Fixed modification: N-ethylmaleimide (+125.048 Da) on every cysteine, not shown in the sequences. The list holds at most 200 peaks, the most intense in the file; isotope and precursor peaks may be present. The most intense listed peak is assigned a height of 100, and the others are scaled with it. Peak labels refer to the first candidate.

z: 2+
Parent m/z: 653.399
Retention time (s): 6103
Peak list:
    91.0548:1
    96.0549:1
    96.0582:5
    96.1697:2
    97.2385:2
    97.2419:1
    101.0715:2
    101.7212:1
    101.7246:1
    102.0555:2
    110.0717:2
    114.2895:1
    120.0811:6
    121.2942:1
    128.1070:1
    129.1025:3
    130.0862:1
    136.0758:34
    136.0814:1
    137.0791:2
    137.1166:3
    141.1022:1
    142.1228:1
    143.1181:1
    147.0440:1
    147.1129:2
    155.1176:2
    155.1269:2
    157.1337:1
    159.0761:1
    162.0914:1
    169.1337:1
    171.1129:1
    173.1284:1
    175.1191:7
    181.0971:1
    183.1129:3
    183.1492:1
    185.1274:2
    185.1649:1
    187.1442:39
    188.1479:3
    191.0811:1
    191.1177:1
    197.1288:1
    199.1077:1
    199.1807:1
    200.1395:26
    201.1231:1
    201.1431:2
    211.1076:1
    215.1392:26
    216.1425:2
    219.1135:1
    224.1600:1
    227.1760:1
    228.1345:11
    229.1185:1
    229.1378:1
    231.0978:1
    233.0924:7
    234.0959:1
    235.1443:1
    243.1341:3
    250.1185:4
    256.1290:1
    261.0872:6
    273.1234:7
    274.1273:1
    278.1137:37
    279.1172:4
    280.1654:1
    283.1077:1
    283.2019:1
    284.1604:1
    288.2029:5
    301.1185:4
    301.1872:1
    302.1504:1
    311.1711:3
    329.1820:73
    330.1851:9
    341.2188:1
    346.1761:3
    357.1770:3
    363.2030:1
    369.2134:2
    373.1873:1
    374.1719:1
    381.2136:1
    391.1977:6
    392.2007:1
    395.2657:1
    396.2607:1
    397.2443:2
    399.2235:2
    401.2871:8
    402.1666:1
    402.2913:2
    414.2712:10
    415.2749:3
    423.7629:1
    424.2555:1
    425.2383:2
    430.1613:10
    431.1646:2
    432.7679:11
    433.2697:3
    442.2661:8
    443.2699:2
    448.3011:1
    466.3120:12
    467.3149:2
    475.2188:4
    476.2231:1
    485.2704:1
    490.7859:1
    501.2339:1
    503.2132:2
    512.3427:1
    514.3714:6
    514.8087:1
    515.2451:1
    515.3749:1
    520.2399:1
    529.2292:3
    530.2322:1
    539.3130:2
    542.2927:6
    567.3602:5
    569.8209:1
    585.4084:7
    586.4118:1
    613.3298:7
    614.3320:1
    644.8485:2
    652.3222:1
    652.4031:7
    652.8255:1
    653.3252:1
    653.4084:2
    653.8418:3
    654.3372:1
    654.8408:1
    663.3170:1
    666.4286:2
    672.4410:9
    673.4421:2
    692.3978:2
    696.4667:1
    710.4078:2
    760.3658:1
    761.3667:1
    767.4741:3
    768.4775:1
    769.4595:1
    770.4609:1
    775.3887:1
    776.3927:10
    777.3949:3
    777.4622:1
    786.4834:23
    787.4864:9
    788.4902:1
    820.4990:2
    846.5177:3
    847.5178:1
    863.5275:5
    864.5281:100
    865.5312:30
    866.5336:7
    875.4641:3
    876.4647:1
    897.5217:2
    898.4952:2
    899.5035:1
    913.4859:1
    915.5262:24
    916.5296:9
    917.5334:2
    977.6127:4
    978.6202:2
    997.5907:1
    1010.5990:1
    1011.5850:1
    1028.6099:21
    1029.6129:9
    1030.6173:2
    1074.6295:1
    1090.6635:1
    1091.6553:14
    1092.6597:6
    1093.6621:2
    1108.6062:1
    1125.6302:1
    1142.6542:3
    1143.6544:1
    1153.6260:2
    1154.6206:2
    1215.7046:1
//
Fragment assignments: 137.1166 y1-H2O, 155.1269 y1, 171.1129 int(PT-CO), 173.1284 int(TV-CO), 181.0971 int(PT-H2O), 183.1129 int(TV-H2O), 187.1442 a2, 188.1479 a2 isotope, 197.1288 b2-H2O, 199.1077 int(PT), 200.1395 int(IN-CO), 201.1231 int(TV), 201.1431 int(IN-CO) isotope, 215.1392 b2, 216.1425 b2 isotope, 228.1345 int(IN), 229.1378 int(IN) isotope, 301.1872 a3, 311.1711 b3-H2O, 329.1820 b3, 330.1851 b3 isotope, 341.2188 int(INI), 399.2235 int(PTVT), 414.2712 a4, 415.2749 a4 isotope, 423.7629 y8-H2O++, 424.2555 b4-H2O, 425.2383 b4-NH3, 432.7679 y8++, 433.2697 y8++ isotope, 442.2661 b4, 443.2699 b4 isotope, 448.3011 y4-H2O, 466.3120 y4, 467.3149 y4 isotope, 567.3602 y5, 666.4286 y6, 767.4741 y7, 768.4775 y7 isotope, 846.5177 y8-H2O, 847.5178 y8-H2O isotope, 864.5281 y8, 865.5312 y8 isotope, 866.5336 y8 2nd isotope, 977.6127 y9, 978.6202 y9 isotope, 1074.6295 y10-NH3, 1091.6553 y10, 1092.6597 y10 isotope, 1093.6621 y10 2nd isotope
Top hit: TINIPTVTPTLK[+8.0142], probability 0.99
Modified residues: a heavy SILAC label on K12; Molecular formula: C53[13C]6H104N12[15N]2O18; Theoretical neutral mass: 1304.7795 Da; Explained intensity: 49%; Bonds covered: 8 of 11; From protein: Precursor RNA processing 3, isoform A (Prp3, Q9VW52); Species: Drosophila melanogaster; Observed mass: 1304.783 Da

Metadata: Sample species: Drosophila melanogaster. Conditions of this sample: strain: S2R+; material: cells; silac mix: Hakai knockdown (heavy) vs lacZ control knockdown (light), forward. The peptides result from digestion with trypsin. The instrument was Q Exactive Plus, and the fragmentation method was HCD.